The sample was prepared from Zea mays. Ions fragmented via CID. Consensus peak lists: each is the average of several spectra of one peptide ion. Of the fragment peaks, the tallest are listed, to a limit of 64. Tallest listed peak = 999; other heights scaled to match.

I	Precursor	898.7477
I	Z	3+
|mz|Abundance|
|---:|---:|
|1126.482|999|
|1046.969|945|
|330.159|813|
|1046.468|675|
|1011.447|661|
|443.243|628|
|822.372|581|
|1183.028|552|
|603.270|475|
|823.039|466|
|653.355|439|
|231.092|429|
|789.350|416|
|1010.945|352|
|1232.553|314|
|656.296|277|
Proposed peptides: {"TEVLC(cam)ATC(cam)DAHLGHVFDDGPPPTGK": "good, 90%"}
PTMs: carbamidomethylation on C5 and carbamidomethylation on C8 | Molecular formula: C115H176N32O39S2 | Residues whose order the peaks leave open: T1-E2, T7-D18, G19-K25
Matched peaks: y21^2+ (1126.48) | y20^2+ iso1 (1046.97) | b3 (330.16) | y20^2+ (1046.47) | y19^2+ iso1 (1011.45) | b4 (443.24) | y22^2+ (1183.03) | b5 (603.27) | y7 (653.36) | b2 (231.09) | y19^2+ (1010.95) | y23^2+ (1232.55) | b6-H2O (656.30)